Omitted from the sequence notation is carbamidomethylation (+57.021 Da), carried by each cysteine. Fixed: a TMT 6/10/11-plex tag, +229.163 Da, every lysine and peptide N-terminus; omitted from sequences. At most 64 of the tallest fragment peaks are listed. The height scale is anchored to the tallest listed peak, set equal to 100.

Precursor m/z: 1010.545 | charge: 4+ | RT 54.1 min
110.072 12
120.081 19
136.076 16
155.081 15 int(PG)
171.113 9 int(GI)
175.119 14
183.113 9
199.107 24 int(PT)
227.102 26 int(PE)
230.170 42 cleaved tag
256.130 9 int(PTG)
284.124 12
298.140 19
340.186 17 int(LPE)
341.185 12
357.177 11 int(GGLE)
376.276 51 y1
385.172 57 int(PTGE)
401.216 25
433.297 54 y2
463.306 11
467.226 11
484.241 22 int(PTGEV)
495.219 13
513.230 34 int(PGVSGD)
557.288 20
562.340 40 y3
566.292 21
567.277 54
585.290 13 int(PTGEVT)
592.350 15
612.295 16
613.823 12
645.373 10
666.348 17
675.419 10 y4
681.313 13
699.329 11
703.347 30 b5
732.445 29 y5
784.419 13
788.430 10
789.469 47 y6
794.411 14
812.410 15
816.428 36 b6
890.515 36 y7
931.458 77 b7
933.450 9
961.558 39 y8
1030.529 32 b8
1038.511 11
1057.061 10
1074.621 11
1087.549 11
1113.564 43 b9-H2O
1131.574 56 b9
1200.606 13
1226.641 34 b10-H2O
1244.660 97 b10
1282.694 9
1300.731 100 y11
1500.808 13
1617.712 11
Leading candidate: GEETGIDVTLPTGEVTVPGVSGDVSLPEIATGGLEGK
Est. probability: 90%
Chemical formula: C170[13C]8H294N40[15N]2O63
Cleavages seen: 15 of 36
Protein: Neuroblast differentiation-associated protein AHNAK (AHNAK, Q09666)
Residues: 446-482
Organism: Homo sapiens
Residues the ladder does not order: G1-G5, P11-L26, P27-I29

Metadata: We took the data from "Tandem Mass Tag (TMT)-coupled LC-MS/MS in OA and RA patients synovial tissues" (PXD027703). Sample: Homo sapiens. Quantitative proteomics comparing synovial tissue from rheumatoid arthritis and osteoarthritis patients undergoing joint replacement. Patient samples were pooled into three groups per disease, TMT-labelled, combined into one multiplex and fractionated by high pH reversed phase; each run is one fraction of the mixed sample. Synovial tissue lysed in SDT buffer (SDS, Tris, DTT), trypsin digestion, TMT labelling, high pH reversed-phase fractionation into fractions, LC-MS/MS on Q Exactive. Sample conditions: run type: fraction series; material: synovial tissue; mixed groups: rheumatoid arthritis pools and osteoarthritis pools; extract: high pH reversed-phase peptide fraction. Cleaved with trypsin. How were the spectra acquired? On Q Exactive, using HCD.